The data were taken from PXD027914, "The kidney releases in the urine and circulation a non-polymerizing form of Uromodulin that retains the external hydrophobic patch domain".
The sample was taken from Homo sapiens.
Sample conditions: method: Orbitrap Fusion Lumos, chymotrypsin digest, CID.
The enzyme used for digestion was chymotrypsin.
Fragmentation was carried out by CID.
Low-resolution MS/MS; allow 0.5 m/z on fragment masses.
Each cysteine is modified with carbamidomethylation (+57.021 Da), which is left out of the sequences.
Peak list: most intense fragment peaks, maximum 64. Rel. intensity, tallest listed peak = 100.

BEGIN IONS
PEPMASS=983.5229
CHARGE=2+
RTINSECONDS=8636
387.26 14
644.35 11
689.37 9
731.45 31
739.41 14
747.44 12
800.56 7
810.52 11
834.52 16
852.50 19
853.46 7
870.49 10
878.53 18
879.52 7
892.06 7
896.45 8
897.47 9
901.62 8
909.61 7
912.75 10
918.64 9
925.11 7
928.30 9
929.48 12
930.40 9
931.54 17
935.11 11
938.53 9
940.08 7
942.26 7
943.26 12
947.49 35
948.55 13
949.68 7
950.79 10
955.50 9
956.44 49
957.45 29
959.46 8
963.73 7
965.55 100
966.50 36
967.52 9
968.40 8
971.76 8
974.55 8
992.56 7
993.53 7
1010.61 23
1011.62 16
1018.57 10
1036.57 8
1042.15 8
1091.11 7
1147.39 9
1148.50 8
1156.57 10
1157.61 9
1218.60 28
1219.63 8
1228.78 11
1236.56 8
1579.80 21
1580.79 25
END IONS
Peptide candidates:
  ITSQIGPISLPEDVEPGTL - 0.90
Mods: none
Calculated mass: 1965.0306 Da
Intensity explained: 31%
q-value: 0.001
Taxon: Homo sapiens
Residues the ladder does not order: I1-I8, P11-E12, D13-E15, P16-L19
What each peak is:
y4 387.26
y9 956.44
y11 1156.57
b8 810.52
b9 897.47
b10 1010.61
b12 1236.56
b15 1579.80
y9-H2O 938.53
b10-H2O 992.56
b12-H2O 1218.60
precursor-H2O++ 974.55
y9 iso1 957.45
b10 iso1 1011.62
y11 iso1 1157.61
b15 iso1 1580.79